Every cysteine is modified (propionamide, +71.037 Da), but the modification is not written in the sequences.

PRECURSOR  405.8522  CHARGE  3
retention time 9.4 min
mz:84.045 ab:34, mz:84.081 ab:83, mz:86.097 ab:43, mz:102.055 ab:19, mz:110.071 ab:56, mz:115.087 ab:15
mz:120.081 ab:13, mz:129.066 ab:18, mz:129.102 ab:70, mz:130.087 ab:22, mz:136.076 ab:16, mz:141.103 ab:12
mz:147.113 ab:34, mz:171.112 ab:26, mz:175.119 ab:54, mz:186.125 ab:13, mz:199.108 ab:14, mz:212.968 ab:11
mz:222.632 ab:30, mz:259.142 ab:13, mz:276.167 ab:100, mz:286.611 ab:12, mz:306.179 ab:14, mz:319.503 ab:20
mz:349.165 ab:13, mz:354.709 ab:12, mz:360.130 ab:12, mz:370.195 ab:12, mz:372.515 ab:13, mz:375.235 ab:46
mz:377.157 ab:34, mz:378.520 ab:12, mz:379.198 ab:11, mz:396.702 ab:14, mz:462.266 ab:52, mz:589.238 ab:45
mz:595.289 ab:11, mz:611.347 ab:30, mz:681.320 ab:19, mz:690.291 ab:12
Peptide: EQHPDM(+15.99)SVTR 0.90
Chemical formula: C48H78N16O19S
Calculated monoisotopic mass: 1214.5350 Da
Error: -0.2 ppm
Matched intensity: 44%
Backbone bonds with an ion: 4 of 9
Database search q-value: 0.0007
Taxon: Bos taurus
Measured neutral mass: 1214.535 Da
Order not shown by the fragments: E1-M6
Peak annotations:
y(1)+	175.119
y(2)+	276.167
y(3)+	375.235
y(4)+	462.266
y(2)-NH3+	259.142
y(4)-H2O++	222.632
b(3)-H2O+	377.157
b(5)-H2O+	589.238
a(1)+	102.055
immonium E-H2O	84.045
immonium H	110.071

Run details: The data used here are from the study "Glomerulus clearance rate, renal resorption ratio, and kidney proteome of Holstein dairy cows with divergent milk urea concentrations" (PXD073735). Species: Bos taurus. Recorded for this sample: strain: German Holstein; material: kidney cortex and medulla; medium: total mixed ration, 15% crude protein. Digestion enzyme: trypsin. Acquired on Q Exactive HF.